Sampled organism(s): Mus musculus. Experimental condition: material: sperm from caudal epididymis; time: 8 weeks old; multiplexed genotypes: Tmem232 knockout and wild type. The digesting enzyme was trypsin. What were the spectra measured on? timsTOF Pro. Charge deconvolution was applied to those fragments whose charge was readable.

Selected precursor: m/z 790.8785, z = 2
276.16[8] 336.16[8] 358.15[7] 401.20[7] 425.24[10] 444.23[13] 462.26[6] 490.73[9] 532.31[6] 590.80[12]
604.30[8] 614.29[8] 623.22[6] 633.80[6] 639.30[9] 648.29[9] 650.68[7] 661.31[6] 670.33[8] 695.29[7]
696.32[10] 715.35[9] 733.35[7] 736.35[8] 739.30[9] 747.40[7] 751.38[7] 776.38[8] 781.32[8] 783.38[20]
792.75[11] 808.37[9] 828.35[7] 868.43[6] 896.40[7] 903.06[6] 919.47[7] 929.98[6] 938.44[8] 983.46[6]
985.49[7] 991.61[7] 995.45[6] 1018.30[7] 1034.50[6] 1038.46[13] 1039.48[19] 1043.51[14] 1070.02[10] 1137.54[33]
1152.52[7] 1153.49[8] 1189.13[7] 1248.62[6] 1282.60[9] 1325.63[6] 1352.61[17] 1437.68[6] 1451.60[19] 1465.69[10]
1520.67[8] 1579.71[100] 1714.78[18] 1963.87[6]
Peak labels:
1038.46 y10+
1137.54 y11+
444.23 b4+
1352.61 b13+
1465.69 b14+
Call: SIGWVTTQSPESGIP with a sodium ion in place of a proton (+21.982 Da); the site is not settled
Reliability: 40%
Observed mass: 1579.742 Da